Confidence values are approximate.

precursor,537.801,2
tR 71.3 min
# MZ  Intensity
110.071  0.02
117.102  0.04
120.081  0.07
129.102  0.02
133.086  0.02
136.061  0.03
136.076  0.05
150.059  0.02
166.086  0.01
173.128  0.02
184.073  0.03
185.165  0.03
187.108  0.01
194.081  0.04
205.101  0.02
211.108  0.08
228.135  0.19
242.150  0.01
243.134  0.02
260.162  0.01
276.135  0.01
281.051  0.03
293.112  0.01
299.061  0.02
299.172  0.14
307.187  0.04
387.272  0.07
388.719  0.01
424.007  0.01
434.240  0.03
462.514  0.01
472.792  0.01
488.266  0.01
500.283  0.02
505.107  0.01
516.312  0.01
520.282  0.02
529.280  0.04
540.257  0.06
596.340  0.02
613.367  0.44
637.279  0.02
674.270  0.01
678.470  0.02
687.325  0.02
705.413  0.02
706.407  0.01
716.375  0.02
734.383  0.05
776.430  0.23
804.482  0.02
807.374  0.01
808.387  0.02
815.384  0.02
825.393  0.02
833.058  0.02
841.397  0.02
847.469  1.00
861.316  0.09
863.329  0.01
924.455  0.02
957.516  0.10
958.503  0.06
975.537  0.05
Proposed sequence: VQAYPEVRI [99%]
Modifications: none
Elemental formula: C49H79N13O14
Calculated mass: 1073.5869 Da
Intensity explained: 68%
Organism: Homo sapiens
Observed mass: 1073.587 Da
Peak assignments:
mz,ion
847.469,y7+
613.367,y5+
776.430,y6+
228.135,b2+
299.172,b3+
957.516,y8-H2O+
211.108,b2-NH3+
387.272,y3+
958.503,y8-NH3+
136.076,immonium Y
307.187,y5++
596.340,y5-NH3+
388.719,y6++
488.266,y8++
516.312,y4+

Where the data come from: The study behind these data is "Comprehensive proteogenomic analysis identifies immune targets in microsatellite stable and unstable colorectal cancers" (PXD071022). Sample source (organism): Homo sapiens. Sample details: material: primary tumor tissue (colon); clinical group: gastrointestinal stromal tumor; extract: HLA class I peptides (W6/32 immunoprecipitation). There was no protease digestion in this experiment. Instrument for these spectra: Orbitrap Ascend.